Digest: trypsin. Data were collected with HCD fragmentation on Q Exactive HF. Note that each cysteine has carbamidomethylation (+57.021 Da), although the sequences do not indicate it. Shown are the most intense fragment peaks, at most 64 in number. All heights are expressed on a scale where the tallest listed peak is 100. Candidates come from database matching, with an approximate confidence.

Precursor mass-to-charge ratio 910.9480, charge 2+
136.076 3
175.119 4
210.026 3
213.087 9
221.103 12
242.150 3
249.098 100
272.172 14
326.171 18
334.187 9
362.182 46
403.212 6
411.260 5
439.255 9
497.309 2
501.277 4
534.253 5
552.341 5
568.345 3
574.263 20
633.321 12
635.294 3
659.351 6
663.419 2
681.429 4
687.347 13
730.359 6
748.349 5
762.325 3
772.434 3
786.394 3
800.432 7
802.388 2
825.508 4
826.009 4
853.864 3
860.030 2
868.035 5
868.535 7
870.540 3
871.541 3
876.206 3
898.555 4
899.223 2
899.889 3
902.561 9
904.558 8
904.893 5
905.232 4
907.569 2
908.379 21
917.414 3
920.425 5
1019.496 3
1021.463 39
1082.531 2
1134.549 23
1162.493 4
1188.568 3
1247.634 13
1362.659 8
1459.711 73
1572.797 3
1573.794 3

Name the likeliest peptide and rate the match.
* (pyro)-QHLPDLILCDVMMPR (high, 99%)

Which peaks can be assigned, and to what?
y1 (175.119), y2 (272.172), y3 (403.212), y4 (534.253), y5 (633.321), y6 (748.349), y7 (908.379), y8 (1021.463), y9 (1134.549), y10 (1247.634), y11 (1362.659), y12 (1459.711), y12++ (730.359), y13 (1572.797), b2 (249.098), b3 (362.182), b5 (574.263), b6 (687.347), b7 (800.432), b10 (1188.568), a2 (221.103), a3 (334.187), a6 (659.351), a7 (772.434), internal-PD (213.087), internal-LPD (326.171), internal-LPDL (439.255), internal-PDLIL (552.341), y13 isotope (1573.794)

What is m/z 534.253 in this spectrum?
The m/z 534.253 peak is y4, meaning the last 4 residues (MMPR), charge 1+.

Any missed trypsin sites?
Zero missed sites.